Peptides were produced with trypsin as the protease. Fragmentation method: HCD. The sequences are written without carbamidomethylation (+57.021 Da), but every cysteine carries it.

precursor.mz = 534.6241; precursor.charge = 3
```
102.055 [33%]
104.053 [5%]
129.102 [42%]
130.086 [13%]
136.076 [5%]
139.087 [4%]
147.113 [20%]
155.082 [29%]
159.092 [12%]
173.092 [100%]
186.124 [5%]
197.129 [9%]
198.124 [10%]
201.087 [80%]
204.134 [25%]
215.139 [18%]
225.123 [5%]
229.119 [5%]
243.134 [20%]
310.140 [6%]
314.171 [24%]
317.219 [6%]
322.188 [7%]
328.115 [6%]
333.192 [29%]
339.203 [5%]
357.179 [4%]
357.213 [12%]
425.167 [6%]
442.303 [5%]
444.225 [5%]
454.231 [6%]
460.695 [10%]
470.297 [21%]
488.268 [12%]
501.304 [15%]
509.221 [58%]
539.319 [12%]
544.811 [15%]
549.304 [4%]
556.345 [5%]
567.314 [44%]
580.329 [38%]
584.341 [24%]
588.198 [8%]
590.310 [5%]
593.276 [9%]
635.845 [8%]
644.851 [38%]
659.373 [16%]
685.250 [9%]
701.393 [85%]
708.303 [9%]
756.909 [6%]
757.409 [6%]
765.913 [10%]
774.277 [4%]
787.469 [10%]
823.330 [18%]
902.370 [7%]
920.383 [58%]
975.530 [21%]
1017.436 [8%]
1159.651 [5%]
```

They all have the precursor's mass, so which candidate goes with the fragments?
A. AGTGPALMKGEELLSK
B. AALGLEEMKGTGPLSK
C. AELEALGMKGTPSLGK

AELEALGMKGTPSLGK (C). Matches among the b and y ions: 2 for A, 5 for B and 16 for C.

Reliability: 0.99
Peak annotations:
- E immonium, 102.055
- M immonium, 104.053
- y(1)-H2O, 129.102
- y(1)-NH3, 130.086
- y(1), 147.113
- a(2), 173.092
- y(2)-H2O, 186.124
- b(2), 201.087
- y(2), 204.134
- int(EL-CO), 215.139
- int(EL-H2O), 225.123
- int(EL), 243.134
- b(3), 314.171
- y(3), 317.219
- y(10) 2+, 488.268
- y(5), 501.304
- y(11) 2+, 544.811
- y(12) 2+, 580.329
- y(6)-H2O, 584.341
- y(13)-H2O 2+, 635.845
- y(13) 2+, 644.851
- y(7), 659.373
- y(14) 2+, 701.393
- y(15)-H2O 2+, 756.909
- y(15)-H2O 2+ M+1, 757.409
- y(15) 2+, 765.913
- y(8), 787.469
- y(10), 975.530
- y(12), 1159.651
Likely co-fragmented peptide: KVEINPPDDMEWK (3+), giving y(2) 333.192, b(3) 357.213, b(4) 470.297, y(4) 593.276, y(5) 708.303, y(6) 823.330, y(7) 920.383, y(8) 1017.436